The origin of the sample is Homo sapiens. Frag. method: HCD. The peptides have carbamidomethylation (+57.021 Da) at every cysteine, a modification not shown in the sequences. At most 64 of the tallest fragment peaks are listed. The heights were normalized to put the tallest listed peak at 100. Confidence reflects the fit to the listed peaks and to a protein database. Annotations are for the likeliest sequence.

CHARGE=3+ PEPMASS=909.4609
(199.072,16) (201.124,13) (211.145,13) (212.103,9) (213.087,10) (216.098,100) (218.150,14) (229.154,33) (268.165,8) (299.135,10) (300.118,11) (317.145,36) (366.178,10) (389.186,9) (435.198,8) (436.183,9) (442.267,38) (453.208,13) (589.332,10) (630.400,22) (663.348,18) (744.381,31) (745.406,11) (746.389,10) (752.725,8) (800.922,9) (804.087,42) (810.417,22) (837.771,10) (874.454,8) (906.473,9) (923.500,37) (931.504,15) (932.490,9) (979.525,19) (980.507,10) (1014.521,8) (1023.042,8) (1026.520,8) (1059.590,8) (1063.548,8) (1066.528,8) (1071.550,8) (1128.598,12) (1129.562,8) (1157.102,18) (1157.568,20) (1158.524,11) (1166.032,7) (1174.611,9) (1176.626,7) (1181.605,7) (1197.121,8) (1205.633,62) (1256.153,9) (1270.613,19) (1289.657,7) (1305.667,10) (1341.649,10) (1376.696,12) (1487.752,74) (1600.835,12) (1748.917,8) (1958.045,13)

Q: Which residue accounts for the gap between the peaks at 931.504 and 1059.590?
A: Gap 128.086: lysine (K), residue mass 128.095.

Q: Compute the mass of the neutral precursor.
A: M = (m/z − 1.00728) × 3 = 2725.361 Da.

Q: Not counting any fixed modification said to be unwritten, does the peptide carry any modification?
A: No modifications to list.

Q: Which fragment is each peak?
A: 218.15 y2 | 630.40 y5 | 931.50 y7 | 1059.59 y8 | 1289.66 y10 | 1487.75 y12 | 744.38 y12^2+ | 1600.84 y13 | 800.92 y13^2+ | 874.45 y14^2+ | 1958.05 y16 | 979.53 y16^2+ | 1023.04 y17^2+ | 1128.60 y19^2+ | 1157.10 y20^2+ | 1205.63 y21^2+ | 804.09 y21^3+ | 1256.15 y22^2+ | 837.77 y22^3+ | 216.10 b2 | 317.15 b3 | 201.12 y2-NH3 | 1014.52 y17-NH3^2+ | 1071.55 y18-NH3^2+ | 1197.12 y21-NH3^2+ | 199.07 b2-NH3 | 299.14 b3-H2O | 300.12 b3-NH3 | 453.21 b5-H2O | 211.15 int PI | 212.10 int PN | 366.18 int PGPN

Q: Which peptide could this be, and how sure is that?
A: SQTPGPNSPIFLPTDDKWDWLLAK, 0.99